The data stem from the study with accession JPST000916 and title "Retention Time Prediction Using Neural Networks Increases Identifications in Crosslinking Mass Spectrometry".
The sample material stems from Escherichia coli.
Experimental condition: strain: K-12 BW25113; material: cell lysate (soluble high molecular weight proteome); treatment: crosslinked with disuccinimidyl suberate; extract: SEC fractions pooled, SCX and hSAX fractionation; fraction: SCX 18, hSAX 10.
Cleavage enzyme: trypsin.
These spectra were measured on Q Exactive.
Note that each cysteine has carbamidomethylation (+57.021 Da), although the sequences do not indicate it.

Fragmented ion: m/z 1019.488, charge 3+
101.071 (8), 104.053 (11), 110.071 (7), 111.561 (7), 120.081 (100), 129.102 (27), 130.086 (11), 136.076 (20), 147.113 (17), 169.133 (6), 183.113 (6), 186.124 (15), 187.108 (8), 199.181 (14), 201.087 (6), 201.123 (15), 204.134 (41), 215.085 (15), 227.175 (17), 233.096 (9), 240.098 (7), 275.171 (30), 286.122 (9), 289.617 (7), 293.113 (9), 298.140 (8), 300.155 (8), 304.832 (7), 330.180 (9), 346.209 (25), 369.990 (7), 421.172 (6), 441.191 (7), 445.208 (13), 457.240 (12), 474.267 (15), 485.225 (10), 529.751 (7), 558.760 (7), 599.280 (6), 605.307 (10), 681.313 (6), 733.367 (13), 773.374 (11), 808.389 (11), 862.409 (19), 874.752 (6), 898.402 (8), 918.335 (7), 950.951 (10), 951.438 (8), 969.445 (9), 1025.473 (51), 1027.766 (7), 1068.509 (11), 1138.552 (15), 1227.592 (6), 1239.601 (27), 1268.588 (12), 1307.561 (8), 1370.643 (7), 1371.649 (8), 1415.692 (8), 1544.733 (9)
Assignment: ISFPAEFHSQTAVEAAMTLYEQMQAAGK
Confidence: very strong
Molecular formula: C135H206N34O43S2 | Theoretical neutral mass: 3055.4419 Da | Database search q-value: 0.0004 | Taxon: Escherichia coli | Neutral mass: 3055.442 Da | Stretches of unproven order: I1-S2, F3-V13
Fragment matches: 101.071 (imm(Q)) | 104.053 (imm(M)) | 110.071 (imm(H)) | 120.081 (imm(F)) | 129.102 (y1-18) | 130.086 (y1-17) | 136.076 (imm(Y)) | 147.113 (y1) | 183.113 (b2-18) | 186.124 (y2-18) | 187.108 (y2-17) | 201.087 (internal AE) | 201.123 (b2) | 204.134 (y2) | 215.085 (internal MT-18) | 233.096 (internal MT) | 275.171 (y3) | 293.113 (internal YE) | 298.140 (internal PAE) | 300.155 (internal AVE) | 330.180 (b3-18) | 346.209 (y4) | 421.172 (internal YEQ) | 445.208 (internal FPAE) | 457.240 (y5-17) | 474.267 (y5) | 605.307 (y6) | 733.367 (y7) | 808.389 (b15^2) | 862.409 (y8) | 950.951 (b18-18^2) | 951.438 (b18-17^2) | 1025.473 (y9) | 1138.552 (y10) | 1239.601 (y11) | 1370.643 (y12) | 1371.649 (y12 iso1) | 1415.692 (b13) | 1544.733 (b14)